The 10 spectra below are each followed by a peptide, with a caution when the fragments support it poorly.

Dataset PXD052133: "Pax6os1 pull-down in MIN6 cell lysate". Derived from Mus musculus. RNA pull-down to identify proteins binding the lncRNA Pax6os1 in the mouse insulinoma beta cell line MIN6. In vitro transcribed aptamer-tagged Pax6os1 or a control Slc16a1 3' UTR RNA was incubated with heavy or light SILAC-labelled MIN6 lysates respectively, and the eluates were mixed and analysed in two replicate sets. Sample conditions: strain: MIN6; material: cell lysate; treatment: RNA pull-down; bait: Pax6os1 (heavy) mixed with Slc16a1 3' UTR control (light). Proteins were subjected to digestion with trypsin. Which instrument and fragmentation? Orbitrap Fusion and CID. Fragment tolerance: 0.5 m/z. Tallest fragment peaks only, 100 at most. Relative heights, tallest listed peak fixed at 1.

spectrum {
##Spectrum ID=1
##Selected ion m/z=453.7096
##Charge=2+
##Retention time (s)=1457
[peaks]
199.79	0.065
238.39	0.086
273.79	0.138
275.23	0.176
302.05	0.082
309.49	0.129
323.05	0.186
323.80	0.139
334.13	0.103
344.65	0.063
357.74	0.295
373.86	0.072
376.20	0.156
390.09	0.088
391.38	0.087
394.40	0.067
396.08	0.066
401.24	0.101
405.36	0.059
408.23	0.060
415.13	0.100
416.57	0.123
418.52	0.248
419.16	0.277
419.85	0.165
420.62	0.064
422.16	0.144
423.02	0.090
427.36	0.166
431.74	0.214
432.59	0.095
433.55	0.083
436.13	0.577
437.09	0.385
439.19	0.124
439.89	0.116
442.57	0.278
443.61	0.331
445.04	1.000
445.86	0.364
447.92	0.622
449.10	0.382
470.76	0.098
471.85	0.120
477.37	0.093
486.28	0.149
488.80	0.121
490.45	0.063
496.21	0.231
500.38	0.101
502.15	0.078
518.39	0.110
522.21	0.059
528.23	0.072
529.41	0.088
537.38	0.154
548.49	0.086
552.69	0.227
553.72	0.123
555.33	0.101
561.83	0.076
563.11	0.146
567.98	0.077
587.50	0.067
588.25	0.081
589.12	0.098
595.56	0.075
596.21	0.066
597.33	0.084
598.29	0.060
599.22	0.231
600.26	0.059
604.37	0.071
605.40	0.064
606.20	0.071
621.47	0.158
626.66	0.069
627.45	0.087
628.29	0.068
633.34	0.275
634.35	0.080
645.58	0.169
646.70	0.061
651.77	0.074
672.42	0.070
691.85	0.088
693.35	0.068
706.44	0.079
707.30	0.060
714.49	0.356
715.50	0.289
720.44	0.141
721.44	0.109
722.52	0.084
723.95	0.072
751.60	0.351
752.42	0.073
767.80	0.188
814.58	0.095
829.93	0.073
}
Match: GEGFDVM(ox)K(+8) - 35%; none of these - 65%
Labelled peaks: y2 (302.05) | y3 (401.24) | prec-H2O^2 (445.04) | y6 (720.44)

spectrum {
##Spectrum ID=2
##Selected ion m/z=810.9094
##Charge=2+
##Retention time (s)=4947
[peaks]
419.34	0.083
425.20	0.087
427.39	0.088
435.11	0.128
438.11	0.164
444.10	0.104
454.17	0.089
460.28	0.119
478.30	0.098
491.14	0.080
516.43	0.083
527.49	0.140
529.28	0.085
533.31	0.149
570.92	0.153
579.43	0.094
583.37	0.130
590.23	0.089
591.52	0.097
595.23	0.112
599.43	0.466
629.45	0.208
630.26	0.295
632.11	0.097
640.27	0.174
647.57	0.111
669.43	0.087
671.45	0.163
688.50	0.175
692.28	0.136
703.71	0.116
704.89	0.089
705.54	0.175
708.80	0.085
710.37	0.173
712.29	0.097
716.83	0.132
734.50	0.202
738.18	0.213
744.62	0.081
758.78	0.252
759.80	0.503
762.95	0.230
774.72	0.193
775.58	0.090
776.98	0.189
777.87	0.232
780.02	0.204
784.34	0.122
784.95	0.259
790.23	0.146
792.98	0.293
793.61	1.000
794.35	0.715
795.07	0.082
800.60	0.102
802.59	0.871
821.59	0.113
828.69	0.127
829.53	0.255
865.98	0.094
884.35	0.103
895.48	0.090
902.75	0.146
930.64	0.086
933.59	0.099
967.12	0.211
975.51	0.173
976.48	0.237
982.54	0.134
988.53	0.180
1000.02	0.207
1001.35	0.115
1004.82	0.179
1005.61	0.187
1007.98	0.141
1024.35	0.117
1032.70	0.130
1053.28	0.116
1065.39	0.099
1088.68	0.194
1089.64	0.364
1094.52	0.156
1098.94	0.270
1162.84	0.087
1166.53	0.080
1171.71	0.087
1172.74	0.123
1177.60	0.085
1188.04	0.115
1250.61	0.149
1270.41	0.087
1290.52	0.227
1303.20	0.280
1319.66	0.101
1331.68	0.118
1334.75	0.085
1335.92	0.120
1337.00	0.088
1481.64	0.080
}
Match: QYQLLFTQGSGENK(+8) - 55%; none of these - 45%
Labelled peaks: b4-NH3 (516.43) | b4 (533.31) | y6 (599.43) | b5-NH3 (629.45) | b6 (793.61) | y8 (828.69) | y9 (975.51) | b8-NH3 (1005.61) | y10 (1088.68) | b12-H2O (1334.75)

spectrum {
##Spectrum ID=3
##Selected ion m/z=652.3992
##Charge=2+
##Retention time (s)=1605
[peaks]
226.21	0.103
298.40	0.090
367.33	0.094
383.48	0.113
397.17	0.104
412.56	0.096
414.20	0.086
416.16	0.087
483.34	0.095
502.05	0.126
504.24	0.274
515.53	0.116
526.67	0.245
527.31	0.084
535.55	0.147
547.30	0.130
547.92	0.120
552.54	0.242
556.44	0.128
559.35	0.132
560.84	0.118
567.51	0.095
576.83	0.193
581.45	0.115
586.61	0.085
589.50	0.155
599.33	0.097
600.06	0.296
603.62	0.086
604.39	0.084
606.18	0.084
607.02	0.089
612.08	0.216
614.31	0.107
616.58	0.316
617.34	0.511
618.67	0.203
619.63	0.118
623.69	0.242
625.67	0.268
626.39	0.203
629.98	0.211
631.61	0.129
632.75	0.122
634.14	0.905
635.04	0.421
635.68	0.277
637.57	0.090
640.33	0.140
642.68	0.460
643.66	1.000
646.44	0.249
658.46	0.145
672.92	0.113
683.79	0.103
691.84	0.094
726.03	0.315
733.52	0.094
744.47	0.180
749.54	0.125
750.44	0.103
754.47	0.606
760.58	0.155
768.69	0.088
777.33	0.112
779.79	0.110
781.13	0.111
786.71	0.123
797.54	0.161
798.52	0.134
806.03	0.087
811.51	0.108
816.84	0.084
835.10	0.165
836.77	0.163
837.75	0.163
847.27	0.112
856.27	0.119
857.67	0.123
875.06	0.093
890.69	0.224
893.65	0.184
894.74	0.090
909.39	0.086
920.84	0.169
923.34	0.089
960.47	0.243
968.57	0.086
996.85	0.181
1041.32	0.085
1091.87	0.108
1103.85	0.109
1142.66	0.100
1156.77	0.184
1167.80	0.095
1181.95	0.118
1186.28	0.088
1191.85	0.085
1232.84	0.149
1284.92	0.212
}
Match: SLVNK(+8)GTLVQTK(+8) - 98%
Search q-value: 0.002
Labelled peaks: b4-NH3 (397.17) | b4 (414.20) | y4 (483.34) | y10^2 (552.54) | prec-H2O^2 (643.66) | y7 (754.47) | y8 (890.69) | y10 (1103.85)

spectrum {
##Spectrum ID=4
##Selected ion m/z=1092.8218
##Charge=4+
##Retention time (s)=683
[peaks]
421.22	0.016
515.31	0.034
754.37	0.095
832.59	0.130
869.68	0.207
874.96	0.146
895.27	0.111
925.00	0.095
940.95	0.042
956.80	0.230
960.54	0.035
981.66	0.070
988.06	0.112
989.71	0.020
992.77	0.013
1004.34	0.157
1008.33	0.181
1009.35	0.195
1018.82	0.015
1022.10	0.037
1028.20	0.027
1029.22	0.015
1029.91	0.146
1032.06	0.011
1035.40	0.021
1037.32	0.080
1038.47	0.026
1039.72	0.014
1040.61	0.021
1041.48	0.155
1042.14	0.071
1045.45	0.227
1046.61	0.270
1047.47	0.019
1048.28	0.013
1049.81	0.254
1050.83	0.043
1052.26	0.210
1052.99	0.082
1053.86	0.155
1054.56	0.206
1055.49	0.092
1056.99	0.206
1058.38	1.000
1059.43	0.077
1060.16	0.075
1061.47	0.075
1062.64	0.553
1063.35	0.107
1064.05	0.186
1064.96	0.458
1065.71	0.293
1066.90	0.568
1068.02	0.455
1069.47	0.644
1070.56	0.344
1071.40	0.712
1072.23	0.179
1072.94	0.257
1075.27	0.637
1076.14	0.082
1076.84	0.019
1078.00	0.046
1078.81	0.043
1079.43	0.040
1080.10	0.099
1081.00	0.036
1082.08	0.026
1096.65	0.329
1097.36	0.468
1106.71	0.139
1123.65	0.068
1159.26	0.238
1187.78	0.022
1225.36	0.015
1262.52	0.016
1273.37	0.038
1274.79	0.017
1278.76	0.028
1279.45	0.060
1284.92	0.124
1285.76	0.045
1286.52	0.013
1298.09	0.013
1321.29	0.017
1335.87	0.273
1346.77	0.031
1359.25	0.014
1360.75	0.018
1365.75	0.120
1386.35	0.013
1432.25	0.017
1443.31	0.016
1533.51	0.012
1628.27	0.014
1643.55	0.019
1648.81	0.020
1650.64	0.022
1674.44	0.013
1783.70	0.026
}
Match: unassigned

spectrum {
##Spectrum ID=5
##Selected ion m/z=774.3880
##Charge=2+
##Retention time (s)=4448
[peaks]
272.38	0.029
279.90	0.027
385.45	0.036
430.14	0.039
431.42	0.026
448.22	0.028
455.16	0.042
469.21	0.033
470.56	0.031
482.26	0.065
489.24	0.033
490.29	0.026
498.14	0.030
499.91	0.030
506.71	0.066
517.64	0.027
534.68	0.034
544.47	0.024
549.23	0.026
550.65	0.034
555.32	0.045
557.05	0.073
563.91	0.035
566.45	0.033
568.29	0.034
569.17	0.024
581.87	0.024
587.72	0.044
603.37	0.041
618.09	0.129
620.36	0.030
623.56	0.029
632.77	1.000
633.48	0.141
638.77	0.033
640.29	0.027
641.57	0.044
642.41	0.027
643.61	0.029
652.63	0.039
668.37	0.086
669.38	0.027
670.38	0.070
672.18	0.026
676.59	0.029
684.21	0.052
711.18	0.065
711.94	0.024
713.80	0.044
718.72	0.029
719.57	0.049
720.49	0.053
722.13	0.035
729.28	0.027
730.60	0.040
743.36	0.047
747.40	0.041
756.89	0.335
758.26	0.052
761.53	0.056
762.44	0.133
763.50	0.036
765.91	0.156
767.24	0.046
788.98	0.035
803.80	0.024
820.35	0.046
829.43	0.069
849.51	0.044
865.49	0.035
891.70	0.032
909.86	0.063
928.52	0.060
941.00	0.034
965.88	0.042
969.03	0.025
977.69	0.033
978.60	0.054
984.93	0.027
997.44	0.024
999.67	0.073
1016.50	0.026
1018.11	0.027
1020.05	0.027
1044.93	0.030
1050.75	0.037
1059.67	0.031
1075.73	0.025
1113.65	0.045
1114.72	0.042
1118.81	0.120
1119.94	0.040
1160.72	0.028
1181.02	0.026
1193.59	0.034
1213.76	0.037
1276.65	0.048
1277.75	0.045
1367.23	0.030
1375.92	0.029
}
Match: ASLYNAVTTEDVEK(+8) - 70%; none of these - 30%
Labelled peaks: b5 (549.23) | b6-NH3 (603.37) | b6 (620.36) | y7 (829.43) | y8 (928.52) | y10 (1113.65) | y11 (1276.65) | y11 M+1 (1277.75)

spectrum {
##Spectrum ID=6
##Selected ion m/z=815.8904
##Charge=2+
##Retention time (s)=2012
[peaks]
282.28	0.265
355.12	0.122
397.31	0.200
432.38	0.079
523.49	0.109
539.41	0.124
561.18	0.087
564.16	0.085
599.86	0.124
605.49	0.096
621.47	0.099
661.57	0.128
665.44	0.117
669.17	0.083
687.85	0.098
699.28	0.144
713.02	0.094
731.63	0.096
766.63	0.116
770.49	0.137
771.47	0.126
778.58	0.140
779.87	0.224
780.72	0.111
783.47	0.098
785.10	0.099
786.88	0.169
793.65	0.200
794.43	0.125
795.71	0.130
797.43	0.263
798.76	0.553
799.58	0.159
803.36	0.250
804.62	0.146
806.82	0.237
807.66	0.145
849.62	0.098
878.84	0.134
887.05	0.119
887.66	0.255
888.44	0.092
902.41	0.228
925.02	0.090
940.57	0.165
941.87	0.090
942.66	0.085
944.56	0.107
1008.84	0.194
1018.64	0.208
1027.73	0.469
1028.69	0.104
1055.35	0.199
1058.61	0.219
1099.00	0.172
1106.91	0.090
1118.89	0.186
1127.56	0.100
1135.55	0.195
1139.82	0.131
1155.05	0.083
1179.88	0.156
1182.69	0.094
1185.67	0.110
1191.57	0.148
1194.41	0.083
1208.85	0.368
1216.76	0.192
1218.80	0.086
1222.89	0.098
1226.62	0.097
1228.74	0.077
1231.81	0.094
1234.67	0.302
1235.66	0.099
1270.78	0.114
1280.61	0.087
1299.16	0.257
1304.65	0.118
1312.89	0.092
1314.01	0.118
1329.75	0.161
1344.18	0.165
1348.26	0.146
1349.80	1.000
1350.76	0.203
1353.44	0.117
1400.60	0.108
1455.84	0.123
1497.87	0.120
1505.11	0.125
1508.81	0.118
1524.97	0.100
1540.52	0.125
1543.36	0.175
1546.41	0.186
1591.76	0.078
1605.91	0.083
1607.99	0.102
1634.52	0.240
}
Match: VNM(ox)SGVSSSNGVVDPR(+10) - 99%
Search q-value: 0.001
Labelled peaks: y2 (282.28) | y3 (397.31) | y7 or y15^2 (766.63) | y9 (940.57) | y10 (1027.73) | y10 M+1 (1028.69) | b12 (1135.55) | b13 (1234.67) | b13 M+1 (1235.66) | y13 (1270.78) | b14 (1349.80) | b14 M+1 (1350.76)

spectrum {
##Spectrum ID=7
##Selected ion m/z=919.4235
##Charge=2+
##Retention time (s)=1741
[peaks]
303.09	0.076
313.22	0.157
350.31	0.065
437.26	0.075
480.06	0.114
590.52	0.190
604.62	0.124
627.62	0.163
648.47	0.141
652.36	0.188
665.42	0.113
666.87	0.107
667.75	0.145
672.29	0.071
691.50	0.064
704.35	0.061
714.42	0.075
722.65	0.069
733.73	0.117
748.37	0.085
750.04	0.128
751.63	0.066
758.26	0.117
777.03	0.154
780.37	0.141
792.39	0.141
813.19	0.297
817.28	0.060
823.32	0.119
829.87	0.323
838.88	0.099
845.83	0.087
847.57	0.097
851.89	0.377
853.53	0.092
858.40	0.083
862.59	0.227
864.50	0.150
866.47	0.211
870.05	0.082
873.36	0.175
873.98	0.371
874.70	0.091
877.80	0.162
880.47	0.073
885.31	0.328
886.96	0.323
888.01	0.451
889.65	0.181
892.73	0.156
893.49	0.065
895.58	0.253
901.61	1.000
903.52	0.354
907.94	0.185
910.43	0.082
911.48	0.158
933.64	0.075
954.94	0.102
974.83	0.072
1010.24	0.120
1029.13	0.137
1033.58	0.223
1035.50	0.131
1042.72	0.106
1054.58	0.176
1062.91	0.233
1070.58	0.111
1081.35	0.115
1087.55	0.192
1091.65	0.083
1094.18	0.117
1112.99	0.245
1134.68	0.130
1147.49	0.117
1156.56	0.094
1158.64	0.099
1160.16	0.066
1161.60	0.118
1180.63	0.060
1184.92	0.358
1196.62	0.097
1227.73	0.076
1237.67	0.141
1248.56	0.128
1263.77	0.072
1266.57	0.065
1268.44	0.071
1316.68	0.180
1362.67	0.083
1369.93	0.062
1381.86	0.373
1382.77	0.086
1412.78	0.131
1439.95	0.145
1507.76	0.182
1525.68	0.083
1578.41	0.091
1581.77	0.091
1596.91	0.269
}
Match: GGGGGGGGPGGEQETQELASK(+8) - 65%; none of these - 35%
Labelled peaks: y3 (313.22) | y6-H2O (665.42) | y13^2 (691.50) | y15^2 (748.37) | y16^2 (777.03) | y19^2 (862.59) | prec-H2O^2 (910.43) | b14 (1054.58) | y11 (1227.73) | y13 (1381.86) | y13 M+1 (1382.77) | b18-H2O (1507.76) | b18 (1525.68)

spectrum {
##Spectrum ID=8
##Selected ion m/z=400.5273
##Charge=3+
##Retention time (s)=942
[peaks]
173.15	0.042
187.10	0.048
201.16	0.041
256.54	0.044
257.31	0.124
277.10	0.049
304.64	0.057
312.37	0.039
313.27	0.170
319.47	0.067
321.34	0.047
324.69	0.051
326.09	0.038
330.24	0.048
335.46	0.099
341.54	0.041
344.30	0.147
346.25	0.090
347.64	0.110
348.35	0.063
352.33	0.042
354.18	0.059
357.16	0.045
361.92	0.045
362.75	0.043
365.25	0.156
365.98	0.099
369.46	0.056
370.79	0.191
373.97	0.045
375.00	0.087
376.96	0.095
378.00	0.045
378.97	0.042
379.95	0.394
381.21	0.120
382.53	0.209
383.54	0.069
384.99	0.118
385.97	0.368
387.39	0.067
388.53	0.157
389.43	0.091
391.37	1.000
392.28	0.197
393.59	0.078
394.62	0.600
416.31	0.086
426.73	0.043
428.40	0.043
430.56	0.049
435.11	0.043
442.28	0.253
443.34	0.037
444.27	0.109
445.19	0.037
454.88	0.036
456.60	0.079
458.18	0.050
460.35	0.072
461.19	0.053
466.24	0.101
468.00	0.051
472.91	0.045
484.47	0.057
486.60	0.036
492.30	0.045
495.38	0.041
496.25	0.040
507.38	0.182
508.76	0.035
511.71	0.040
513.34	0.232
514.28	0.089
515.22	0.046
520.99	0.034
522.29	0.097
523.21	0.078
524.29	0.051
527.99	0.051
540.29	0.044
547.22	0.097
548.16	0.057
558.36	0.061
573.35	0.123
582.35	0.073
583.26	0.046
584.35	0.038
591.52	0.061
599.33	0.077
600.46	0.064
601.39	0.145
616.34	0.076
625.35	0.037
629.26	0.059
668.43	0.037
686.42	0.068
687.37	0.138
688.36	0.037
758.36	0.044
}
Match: SVHFSEAEQR(+10) - 98%
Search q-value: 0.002
Labelled peaks: b2 (187.10) | y4^2 (257.31) | y2 (313.27) | b6^2 (344.30) | y6^2 (365.25) | b7-H2O^2 (370.79) | b7^2 (379.95) | prec-H2O^3 (394.62) | y3 (442.28) | y3 M+1 (443.34) | b8^2 (444.27) | y8^2 (507.38) | y4 (513.34) | y4 M+1 (514.28) | b5 (558.36) | b6 (687.37) | b6 M+1 (688.36) | b7 (758.36)

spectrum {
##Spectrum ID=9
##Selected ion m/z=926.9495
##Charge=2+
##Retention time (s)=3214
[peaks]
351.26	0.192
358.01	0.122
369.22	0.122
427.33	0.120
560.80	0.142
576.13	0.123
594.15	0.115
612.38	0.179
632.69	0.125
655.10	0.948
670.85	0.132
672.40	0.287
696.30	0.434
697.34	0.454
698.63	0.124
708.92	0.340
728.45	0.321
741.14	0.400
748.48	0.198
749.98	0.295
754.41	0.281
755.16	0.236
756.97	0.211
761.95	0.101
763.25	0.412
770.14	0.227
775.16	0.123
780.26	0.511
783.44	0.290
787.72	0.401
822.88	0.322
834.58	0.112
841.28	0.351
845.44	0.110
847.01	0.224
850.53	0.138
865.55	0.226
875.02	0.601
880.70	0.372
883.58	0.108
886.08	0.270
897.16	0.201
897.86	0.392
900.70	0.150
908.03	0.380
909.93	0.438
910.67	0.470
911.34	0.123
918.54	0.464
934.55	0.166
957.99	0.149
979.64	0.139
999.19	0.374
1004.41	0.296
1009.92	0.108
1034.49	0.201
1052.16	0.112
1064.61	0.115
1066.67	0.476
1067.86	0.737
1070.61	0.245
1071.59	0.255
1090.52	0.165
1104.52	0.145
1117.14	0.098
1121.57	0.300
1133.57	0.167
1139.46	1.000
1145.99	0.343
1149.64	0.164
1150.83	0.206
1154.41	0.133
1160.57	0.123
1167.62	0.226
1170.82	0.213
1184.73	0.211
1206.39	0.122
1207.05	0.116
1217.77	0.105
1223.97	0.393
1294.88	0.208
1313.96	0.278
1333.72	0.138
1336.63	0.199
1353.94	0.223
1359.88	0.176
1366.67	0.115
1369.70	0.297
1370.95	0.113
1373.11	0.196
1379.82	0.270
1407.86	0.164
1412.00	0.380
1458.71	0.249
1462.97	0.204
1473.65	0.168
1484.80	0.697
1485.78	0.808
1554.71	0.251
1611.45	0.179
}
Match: SGK(+8)YDLDFK(+8)SPDDPSR(+10) - 99%
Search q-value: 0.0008
Labelled peaks: y3-H2O (351.26) | y3 (369.22) | b4-NH3 (427.33) | b6 (672.40) | y6 (696.30) | y7 (783.44) | y15^2 (883.58) | b8 (934.55) | y9 (1066.67) | b9 (1070.61) | y11 (1294.88) | b12 (1369.70) | b13 (1484.80) | b13 M+1 (1485.78)

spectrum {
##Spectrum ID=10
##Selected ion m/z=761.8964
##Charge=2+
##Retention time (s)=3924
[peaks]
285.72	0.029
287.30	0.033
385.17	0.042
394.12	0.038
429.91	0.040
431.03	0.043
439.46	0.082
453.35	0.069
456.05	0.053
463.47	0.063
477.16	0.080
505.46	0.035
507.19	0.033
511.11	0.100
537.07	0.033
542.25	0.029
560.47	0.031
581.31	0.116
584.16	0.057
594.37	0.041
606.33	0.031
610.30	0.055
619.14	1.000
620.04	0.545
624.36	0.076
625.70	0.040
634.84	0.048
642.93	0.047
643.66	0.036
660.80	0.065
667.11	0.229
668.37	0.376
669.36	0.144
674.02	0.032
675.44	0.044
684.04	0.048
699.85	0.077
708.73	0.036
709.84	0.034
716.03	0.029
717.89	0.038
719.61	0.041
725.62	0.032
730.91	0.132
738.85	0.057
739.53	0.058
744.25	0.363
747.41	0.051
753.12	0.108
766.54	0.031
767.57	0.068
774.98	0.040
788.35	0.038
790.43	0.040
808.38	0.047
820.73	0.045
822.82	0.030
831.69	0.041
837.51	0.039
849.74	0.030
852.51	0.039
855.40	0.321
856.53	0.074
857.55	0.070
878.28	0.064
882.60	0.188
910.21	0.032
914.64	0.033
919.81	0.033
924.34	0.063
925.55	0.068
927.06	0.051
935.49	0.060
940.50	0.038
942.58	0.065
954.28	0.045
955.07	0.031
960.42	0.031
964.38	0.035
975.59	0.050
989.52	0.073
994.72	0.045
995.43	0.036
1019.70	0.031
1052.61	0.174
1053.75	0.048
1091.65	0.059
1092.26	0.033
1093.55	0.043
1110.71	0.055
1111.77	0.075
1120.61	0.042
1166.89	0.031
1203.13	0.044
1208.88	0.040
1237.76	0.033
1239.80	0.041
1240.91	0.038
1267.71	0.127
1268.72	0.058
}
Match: GVVTNGLDVSPAEEK(+8) - 99%
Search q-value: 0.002
Labelled peaks: b5-H2O (453.35) | b6-NH3 (511.11) | y5 (581.31) | b7-NH3 (624.36) | y6 (668.37) | y6 M+1 (669.36) | b8-NH3 (739.53) | prec-H2O^2 (753.12) | y7 (767.57) | b9-H2O (837.51) | b9 (855.40) | b9 M+1 (856.53) | y8 (882.60) | b10-NH3 (925.55) | b10 (942.58) | y10 (1052.61) | y10 M+1 (1053.75) | b12 (1110.71) | b13 (1239.80) | b13 M+1 (1240.91) | y12 (1267.71) | y12 M+1 (1268.72)